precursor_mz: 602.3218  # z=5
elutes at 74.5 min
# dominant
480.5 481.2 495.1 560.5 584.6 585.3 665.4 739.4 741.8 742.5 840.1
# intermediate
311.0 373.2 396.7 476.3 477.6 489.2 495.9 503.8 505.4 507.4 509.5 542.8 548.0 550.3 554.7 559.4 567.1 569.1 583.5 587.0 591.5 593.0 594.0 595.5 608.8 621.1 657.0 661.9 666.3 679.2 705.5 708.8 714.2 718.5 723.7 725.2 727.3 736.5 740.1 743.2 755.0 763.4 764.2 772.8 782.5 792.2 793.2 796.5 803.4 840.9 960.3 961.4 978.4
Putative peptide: HIADLAGNPDLVLPVPAFNVINGGSHAGNK
Estimated probability: 90%
Modifications: none | Formula: C134H211N39O40 | Monoisotopic mass: 3006.5676 Da | Precursor error: +1.7 ppm | Matched intensity: 41% | Bonds covered: 9 of 29 | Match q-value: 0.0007 | Order taken from the database: H1-L5, A6-N8, P9-L11, P14-V15, P16-F18, V20-N22, G23-K30
Peak identities: {"b8^2": 396.7, "y15^3": 495.1, "b5": 550.3, "b11^2": 559.4, "y17^3": 560.5, "y12^2": 584.6, "b12^2": 608.8, "b13^2": 665.4, "y8": 727.3, "y22^3": 739.4, "y15^2": 741.8, "b15^2": 763.4, "y17^2": 840.1, "b19^2": 978.4}

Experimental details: The digesting enzyme was trypsin. Fragmented by CID. Fragment masses are of low resolution, good to about 0.5 m/z.